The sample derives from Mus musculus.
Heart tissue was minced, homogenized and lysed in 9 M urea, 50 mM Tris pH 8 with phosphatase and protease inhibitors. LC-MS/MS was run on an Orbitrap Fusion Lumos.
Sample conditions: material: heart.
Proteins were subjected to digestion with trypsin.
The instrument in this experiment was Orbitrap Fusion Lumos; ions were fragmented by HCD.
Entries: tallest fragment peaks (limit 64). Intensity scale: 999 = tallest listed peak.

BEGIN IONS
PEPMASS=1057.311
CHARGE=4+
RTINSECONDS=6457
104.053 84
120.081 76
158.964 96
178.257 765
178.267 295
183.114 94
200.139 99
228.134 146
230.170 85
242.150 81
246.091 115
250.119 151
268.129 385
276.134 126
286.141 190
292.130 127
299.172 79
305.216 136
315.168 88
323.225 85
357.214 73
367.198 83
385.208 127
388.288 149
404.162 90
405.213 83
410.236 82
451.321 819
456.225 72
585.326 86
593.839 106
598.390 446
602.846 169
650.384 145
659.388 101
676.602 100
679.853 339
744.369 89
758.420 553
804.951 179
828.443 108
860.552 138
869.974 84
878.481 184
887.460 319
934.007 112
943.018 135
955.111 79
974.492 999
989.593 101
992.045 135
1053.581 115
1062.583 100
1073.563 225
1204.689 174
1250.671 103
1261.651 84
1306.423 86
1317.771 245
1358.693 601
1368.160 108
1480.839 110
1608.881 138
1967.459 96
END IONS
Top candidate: ISNLK[+304.2071]ENTLYQFQVSAMNIAGLGAPSTVSEC[+57.0215]FK[+304.2071] - 99%
PTMs: a TMTpro tag on K5, carbamidomethylation on C31 and a TMTpro tag on K33
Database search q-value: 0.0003
From protein: Myomesin-1 (Myom1, Q62234)
Residues: 980-1012
Organism: Mus musculus
Precursor neutral mass: 4225.215 Da
Labelled peaks:
- imm M, 104.053
- imm F, 120.081
- b(2)-H2O+, 183.114
- int. NL-CO, 200.139
- int. NL, 228.134
- int. IAG, 242.150
- int. MN, 246.091
- int. PST-H2O, 268.129
- int. QF, 276.134
- int. PST, 286.141
- int. YQ, 292.130
- int. NIA, 299.172
- intact tag, 305.216
- b(3)+, 315.168
- int. PSTV, 385.208
- int. SAMN, 404.162
- int. LYQ, 405.213
- b(4)-H2O+, 410.236
- y(1)+, 451.321
- b(8)-H2O++, 593.839
- y(2)+, 598.390
- b(8)++, 602.846
- b(9)-H2O++, 650.384
- b(9)++, 659.388
- y(9)++, 679.853
- y(3)+, 758.420
- b(11)++, 804.951
- b(5)+, 860.552
- b(12)-NH3++, 869.974
- b(12)++, 878.481
- y(4)+, 887.460
- b(13)-NH3++, 934.007
- y(5)+, 974.492
- b(6)+, 989.593
- b(14)++, 992.045
- b(16)-NH3++, 1062.583
- y(6)+, 1073.563
- b(8)+, 1204.689
- y(8)+, 1261.651
- b(9)+, 1317.771
- y(9)+, 1358.693
- b(10)+, 1480.839
- b(11)+, 1608.881